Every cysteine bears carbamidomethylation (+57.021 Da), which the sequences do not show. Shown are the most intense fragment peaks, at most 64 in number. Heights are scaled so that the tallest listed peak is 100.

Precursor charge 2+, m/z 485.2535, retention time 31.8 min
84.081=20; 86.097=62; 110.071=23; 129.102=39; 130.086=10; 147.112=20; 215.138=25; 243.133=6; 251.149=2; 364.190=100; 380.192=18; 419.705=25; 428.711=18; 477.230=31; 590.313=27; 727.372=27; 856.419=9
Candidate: IEHLSGGEK [99%]
Modifications: none | Formula: C41H68N12O15 | Theoretical neutral mass: 968.4927 Da | Error: -0.3 ppm | Intensity explained: 100% | Cleavages seen: 5 of 8 | Organism: Pseudomonas putida | Measured neutral mass: 968.492 Da
Fragment ions:
84.081=20 Imm-K-NH3; 86.097=62 Imm-L/I; 110.071=23 Imm-H; 129.102=39 y1-H2O+; 130.086=10 y1-NH3+; 147.112=20 y1+; 215.138=25 a2+; 243.133=6 b2+; 251.149=2 internal HL; 364.190=100 y7++; 380.192=18 b3+; 419.705=25 y8-H2O++; 428.711=18 y8++; 477.230=31 y5+; 590.313=27 y6+; 727.372=27 y7+; 856.419=9 y8+

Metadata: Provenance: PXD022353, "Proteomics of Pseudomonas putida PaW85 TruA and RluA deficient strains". This one is from Pseudomonas putida KT2440. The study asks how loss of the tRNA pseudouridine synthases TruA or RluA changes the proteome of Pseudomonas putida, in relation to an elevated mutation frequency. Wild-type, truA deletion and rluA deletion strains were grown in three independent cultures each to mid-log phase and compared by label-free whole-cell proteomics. Recorded for this sample: strain: PaW85 (KT2440 isogenic); material: whole cells; genotype: truA deletion; medium: M9 glucose + casamino acids; time: mid-log phase. Enzyme used for proteolysis: trypsin. Mass spectrometer: LTQ Orbitrap XL.